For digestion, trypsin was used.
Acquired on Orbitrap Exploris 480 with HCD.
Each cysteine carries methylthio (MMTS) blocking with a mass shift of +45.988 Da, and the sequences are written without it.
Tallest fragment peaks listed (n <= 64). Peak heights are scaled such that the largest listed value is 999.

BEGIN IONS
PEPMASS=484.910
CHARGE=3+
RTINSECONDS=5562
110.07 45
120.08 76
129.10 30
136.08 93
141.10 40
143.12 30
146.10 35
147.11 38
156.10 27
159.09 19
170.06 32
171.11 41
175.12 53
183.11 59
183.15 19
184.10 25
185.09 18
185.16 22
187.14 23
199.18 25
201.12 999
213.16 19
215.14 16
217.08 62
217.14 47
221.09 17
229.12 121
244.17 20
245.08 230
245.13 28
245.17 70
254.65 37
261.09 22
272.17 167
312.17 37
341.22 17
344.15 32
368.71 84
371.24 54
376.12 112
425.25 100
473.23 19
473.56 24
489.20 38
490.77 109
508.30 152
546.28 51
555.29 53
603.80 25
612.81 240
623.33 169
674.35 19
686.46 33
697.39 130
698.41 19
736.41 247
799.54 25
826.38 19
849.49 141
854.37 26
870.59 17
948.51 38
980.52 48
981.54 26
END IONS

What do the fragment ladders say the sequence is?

At charge 3+, a precursor m/z of 484.910 gives a neutral mass of 1451.708 Da.

y ions read from the C-terminal end; the starting point is water plus a proton (19.018):
y1 175.12: +156.10 = R
y2 272.17: +97.05 = P
y3 371.24: +99.07 = V
y4 508.30: +137.06 = H
y5 623.33: +115.03 = D
y6 736.41: +113.08 = L/I
y7 849.49: +113.08 = L/I
From the final y ion to the full peptide (MH+): 603.23 = an unassigned stretch

b ions in order from the N-terminus, measured from a proton (1.007):
b2 229.12: +228.11 = possibly D + L/I, or E + V, or M + P (order not shown)
b3 344.15: +115.03 = D

From b 344.15, y 849.49 and the neutral mass: 260.08 = possibly E + M (order not shown)

So far the sequence reads <228.11>D<260.08>LLDHVPR, with masses in place of the unread parts. L stands for leucine or isoleucine, which have the same mass.

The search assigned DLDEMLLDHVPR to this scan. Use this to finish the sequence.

228.11 Da is DL, whose residues add up to 228.111.
260.08 Da is EM, whose residues add up to 260.083.
The peptide's calculated mass is 1451.708 Da.

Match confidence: very strong, 99%
Peak labels:
201.12 → a2+
736.41 → y6+
612.81 → y10++
245.08 → int(DE)
623.33 → y5+
272.17 → y2+
508.30 → y4+
849.49 → y7+
229.12 → b2+
376.12 → int(DEM)
490.77 → y8++
425.25 → y7++
368.71 → y6++
217.08 → int(DE-CO)
371.24 → y3+
555.29 → y9++
175.12 → y1+
546.28 → y9-H2O++
217.14 → int(ML-CO)
110.07 → immonium H
489.20 → int(LDEM)
312.17 → y5++
254.65 → y4++
344.15 → b3+
245.13 → int(ML)
603.80 → y10-H2O++
261.09 → int(EM)